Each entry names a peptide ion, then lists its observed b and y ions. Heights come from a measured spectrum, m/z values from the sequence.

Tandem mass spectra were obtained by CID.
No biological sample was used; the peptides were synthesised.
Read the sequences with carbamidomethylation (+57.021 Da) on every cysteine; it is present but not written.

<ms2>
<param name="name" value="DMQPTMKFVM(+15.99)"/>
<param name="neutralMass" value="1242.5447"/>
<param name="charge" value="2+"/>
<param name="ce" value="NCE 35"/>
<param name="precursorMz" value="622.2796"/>
<mz_values>247.0747 265.1216 336.1664 375.1333 386.6902 412.1901 435.2166 472.1860 490.2224 499.2459 539.7567 540.2850 564.7662 573.2337 671.3255 704.2742 772.3732 832.3692 869.4260 979.4376 997.4846 1078.5060 1128.5250</mz_values>
<intensity_values>71 29 2 186 7 20 24 13 107 194 31 74 50 33 27 48 27 18 1000 54 22 195 1</intensity_values>
<assignment>"b2" "y2" "y5(2+)" "b3" "y6(2+)" "y3" "y7(2+)" "b4" "b8(2+)" "y8(2+)" "b9(2+)" "y4" "y9(2+)" "b5" "y5" "b6" "y6" "b7" "y7" "b8" "y8" "b9" "y9"</assignment>
</ms2>

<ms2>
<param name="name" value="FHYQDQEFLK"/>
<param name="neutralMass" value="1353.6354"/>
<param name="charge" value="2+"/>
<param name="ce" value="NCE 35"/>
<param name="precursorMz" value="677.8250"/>
<mz_values>260.1969 285.1346 346.1454 390.2003 407.2653 410.1747 448.1979 454.2296 535.7613 536.3079 548.2302 576.2565 604.2908 604.7722 664.3665 691.2834 779.3934 819.3420 907.4520 948.3846 1070.5153 1095.4530 1207.5742 1208.5371</mz_values>
<intensity_values>24 433 4 13 83 3 188 5 9 31 53 51 321 321 152 101 112 24 204 96 1000 98 8 111</intensity_values>
<assignment>"y2" "b2" "b5(2+)" "y6(2+)" "y3" "b6(2+)" "b3" "y7(2+)" "y8(2+)" "y4" "b8(2+)" "b4" "y9(2+)" "b9(2+)" "y5" "b5" "y6" "b6" "y7" "b7" "y8" "b8" "y9" "b9"</assignment>
</ms2>

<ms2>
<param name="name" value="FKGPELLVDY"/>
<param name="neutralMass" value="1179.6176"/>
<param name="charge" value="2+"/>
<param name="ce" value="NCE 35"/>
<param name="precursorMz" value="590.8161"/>
<mz_values>182.0812 276.1707 280.1474 297.1081 333.1921 336.6894 393.2314 396.1765 430.2449 442.7657 500.2791 509.2606 517.2819 559.2875 622.3447 672.3715 751.3873 785.4556 848.4400 884.5240 905.4615 999.5510 1033.5564</mz_values>
<intensity_values>136 127 13 609 13 1 30 151 3 59 456 141 1 120 54 305 5 515 18 1000 222 368 14</intensity_values>
<assignment>"y1" "b2" "b5(2+)" "y2" "b3" "b6(2+)" "b7(2+)" "y3" "b4" "b8(2+)" "b9(2+)" "y4" "y9(2+)" "b5" "y5" "b6" "y6" "b7" "y7" "b8" "y8" "b9" "y9"</assignment>
</ms2>

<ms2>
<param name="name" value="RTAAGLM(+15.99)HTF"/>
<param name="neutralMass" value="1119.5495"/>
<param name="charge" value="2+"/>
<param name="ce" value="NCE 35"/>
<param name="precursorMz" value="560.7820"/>
<mz_values>166.0863 229.1295 258.1561 267.1339 285.6715 329.1932 359.1892 400.2303 404.1928 427.7187 432.2076 478.2426 482.7315 570.3358 664.3123 717.3712 721.3338 792.3709 854.4301 863.4080 955.4778 964.4557</mz_values>
<intensity_values>5 1 6 64 14 13 15 24 75 275 23 1000 3 90 4 282 14 13 112 7 1 8</intensity_values>
<assignment>"y1" "b5(2+)" "b2" "y2" "b6(2+)" "b3" "b7(2+)" "b4" "y3" "b8(2+)" "y8(2+)" "b9(2+)" "y9(2+)" "b6" "y5" "b7" "y6" "y7" "b8" "y8" "b9" "y9"</assignment>
</ms2>

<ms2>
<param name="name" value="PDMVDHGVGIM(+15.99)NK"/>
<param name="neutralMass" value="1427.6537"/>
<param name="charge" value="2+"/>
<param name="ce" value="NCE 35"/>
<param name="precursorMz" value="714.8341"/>
<mz_values>213.0870 261.1557 339.1862 344.1275 348.1445 408.1911 426.1895 436.2263 443.1959 454.7002 493.7398 511.2422 521.2752 543.2740 558.2228 578.2966 584.7599 608.7943 641.7814 666.3077 677.3651 695.2817 734.3865 752.3032 851.3716 871.4454 908.3931 986.4724 1021.4772 1085.5408 1168.5126 1216.5813 1282.5554 1331.6083</mz_values>
<intensity_values>62 52 40 188 3 125 11 22 88 16 23 19 40 50 418 356 31 1000 132 143 120 270 303 85 339 579 69 300 256 90 96 32 54 2</intensity_values>
<assignment>"b2" "y2" "y6(2+)" "b3" "b6(2+)" "y3" "b8(2+)" "y8(2+)" "b4" "b9(2+)" "y9(2+)" "b10(2+)" "y4" "y10(2+)" "b5" "y5" "b11(2+)" "y11(2+)" "b12(2+)" "y12(2+)" "y6" "b6" "y7" "b7" "b8" "y8" "b9" "y9" "b10" "y10" "b11" "y11" "b12" "y12"</assignment>
</ms2>

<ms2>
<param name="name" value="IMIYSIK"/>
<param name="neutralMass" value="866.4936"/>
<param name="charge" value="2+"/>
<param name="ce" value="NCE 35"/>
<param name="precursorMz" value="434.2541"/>
<mz_values>147.1128 245.1318 255.6497 260.1969 312.1918 347.2289 358.2159 510.2922 521.2792 608.3112 623.3763 721.3953 754.4167</mz_values>
<intensity_values>4 282 1 3 5 20 33 126 5 3 1000 3 136</intensity_values>
<assignment>"y1" "b2" "y4(2+)" "y2" "y5(2+)" "y3" "b3" "y4" "b4" "b5" "y5" "b6" "y6"</assignment>
</ms2>

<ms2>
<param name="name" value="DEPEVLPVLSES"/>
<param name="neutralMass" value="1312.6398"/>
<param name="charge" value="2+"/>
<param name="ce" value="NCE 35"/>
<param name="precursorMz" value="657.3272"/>
<mz_values>235.0925 245.0768 322.1245 342.1296 435.2086 471.1722 534.2770 570.2406 631.3297 683.3246 744.4138 780.3774 843.4822 879.4458 972.5248 992.5299 1069.5775 1079.5619 1198.6201 1208.6045</mz_values>
<intensity_values>6 11 35 3 47 22 13 488 1000 822 582 8 17 77 4 114 23 12 3 9</intensity_values>
<assignment>"y2" "b2" "y3" "b3" "y4" "b4" "y5" "b5" "y6" "b6" "y7" "b7" "y8" "b8" "y9" "b9" "y10" "b10" "y11" "b11"</assignment>
</ms2>

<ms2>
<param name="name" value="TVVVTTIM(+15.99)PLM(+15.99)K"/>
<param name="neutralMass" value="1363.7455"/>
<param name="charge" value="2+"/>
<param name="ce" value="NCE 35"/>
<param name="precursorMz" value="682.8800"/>
<mz_values>201.1234 294.1482 300.1918 399.2602 407.2323 433.2297 483.7536 500.3079 504.2850 533.2878 582.8220 601.3555 651.3204 714.4396 764.4045 861.4750 865.4521 958.5278 966.4999 1065.5682 1071.6118 1164.6367 1218.6472</mz_values>
<intensity_values>43 48 162 147 5 2 30 96 1000 41 520 163 879 119 470 466 312 4 481 230 25 96 122</intensity_values>
<assignment>"b2" "y2" "b3" "b4" "y3" "y7(2+)" "y8(2+)" "b5" "y4" "y9(2+)" "y10(2+)" "b6" "y5" "b7" "y6" "b8" "y7" "b9" "y8" "y9" "b10" "y10" "b11"</assignment>
</ms2>